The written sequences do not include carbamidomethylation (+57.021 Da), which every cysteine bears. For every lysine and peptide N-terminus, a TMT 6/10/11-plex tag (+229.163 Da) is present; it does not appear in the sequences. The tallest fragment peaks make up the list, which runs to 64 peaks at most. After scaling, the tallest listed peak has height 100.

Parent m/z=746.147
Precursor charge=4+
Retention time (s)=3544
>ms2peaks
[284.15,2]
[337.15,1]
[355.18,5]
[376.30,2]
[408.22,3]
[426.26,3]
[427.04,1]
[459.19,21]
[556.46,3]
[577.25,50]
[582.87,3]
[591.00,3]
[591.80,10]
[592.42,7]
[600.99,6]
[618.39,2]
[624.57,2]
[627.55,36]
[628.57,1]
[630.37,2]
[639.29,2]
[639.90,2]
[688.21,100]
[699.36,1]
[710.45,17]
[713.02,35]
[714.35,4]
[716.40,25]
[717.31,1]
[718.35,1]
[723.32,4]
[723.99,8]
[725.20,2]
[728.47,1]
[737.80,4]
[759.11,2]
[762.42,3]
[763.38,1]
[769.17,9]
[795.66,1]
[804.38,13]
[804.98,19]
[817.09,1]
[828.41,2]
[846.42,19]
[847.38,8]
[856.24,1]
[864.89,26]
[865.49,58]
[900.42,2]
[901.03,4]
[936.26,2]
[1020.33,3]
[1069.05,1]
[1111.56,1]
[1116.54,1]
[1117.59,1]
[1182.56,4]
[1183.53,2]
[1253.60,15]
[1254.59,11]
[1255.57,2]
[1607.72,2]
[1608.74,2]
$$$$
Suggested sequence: EEAASEPPAAAPDAAPPPPDRPIEK
Reliability: confident
Other candidates: none
Modifications: only the fixed ones
Formula: C126[13C]8H211N31[15N]2O43
Calculated mass: 2980.5548 Da
Share of listed intensity explained: 61%
Cleavages seen: 10 of 24
Protein match: Protein CASC3 (CASC3, O15234)
Position in protein: 377-401
Species: Homo sapiens
Precursor neutral mass: 2980.559 Da
Order taken from the database: E1-E6, P8-A9, P12-D13, P18-K25
Peaks accounted for: 591.00: y8++ | 639.29: y9++ | 688.21: y10++ | 723.32: y11++ | 759.11: y12++ | 864.89: y14++ | 577.25: y14+++ | 900.42: y15++ | 600.99: y15+++ | 936.26: y16++ | 1020.33: y18++ | 713.02: y19+++ | 846.42: b6 | 556.46: b9++ | 591.80: b10++ | 1253.60: b11 | 627.55: b11++ | 769.17: b14++ | 804.38: b15++ | 828.41: b6-H2O | 847.38: b6 M+1 | 1254.59: b11 M+1

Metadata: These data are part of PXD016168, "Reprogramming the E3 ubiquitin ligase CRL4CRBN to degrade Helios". The specimen is from Homo sapiens. Sample details: run type: fraction series; strain: Jurkat; material: cells; health: T-cell acute lymphoblastic leukemia cell line; time: 4 hours; tmt channels: vehicle (DMSO) x3, ALV1 1 µM, ALV2 1 µM; fraction: 2. Digestion: trypsin. The instrument in this experiment was Orbitrap Fusion Lumos; ions were fragmented by CID. Fragments were measured at unit resolution, so match them within 0.5 m/z.